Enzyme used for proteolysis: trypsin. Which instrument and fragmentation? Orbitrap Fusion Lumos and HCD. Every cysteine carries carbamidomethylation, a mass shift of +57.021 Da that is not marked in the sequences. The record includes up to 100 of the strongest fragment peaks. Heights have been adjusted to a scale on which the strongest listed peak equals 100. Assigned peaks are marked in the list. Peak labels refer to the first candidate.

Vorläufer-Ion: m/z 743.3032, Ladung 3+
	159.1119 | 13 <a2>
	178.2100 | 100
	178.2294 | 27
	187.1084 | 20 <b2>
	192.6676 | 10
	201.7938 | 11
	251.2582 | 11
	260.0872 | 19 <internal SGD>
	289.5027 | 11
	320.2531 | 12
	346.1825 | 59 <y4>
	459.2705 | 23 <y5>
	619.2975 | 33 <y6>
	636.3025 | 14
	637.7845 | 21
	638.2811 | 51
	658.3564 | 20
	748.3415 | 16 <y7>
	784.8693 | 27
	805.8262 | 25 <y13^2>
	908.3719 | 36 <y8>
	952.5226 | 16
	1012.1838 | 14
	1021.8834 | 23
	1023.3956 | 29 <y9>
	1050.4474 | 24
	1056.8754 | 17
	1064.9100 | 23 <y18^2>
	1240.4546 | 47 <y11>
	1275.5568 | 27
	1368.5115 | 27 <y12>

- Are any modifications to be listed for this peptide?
  Yes, specifically a diglycine remnant of ubiquitin on K7.

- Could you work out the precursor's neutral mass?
  With 1.00728 as the proton mass, (m/z − 1.00728) × 3 = 2226.888 Da.

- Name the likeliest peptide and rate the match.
  VSGDMQK(gg)QGCDCECLGGGR, probability 0.99